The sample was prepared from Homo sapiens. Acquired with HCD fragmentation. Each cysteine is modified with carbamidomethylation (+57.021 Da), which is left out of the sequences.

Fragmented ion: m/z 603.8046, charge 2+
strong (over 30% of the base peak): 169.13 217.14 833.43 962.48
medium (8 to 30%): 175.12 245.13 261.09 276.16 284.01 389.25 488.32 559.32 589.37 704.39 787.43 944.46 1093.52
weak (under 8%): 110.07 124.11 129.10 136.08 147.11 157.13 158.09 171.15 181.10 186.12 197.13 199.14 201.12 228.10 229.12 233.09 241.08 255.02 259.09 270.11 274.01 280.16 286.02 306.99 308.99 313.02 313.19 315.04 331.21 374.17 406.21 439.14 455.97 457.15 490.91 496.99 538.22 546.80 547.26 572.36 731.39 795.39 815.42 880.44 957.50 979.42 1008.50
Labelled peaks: y1 (175.12) | y2 (276.16) | y3 (389.25) | y4 (488.32) | y5 (589.37) | y6 (704.39) | y7 (833.43) | y8 (962.48) | y9 (1093.52) | y9²⁺ (547.26) | b2 (245.13) | b3 (374.17) | y1-NH3 (158.09) | y7-H2O (815.42) | y8-H2O (944.46) | a2 (217.14) | int(TV) (201.12) | int(ME-CO) (233.09) | int(EE-H2O) (241.08) | int(EE) (259.09) | int(ME) (261.09)
Leading candidate: LMEEDTVLTR
ID confidence: very high
Formula: C50H87N13O19S
Mass error: -1.3 ppm
Matched intensity: 69%
Protein match: BRCA1-A complex subunit RAP80 (UIMC1, Q96RL1)
Observed mass: 1205.595 Da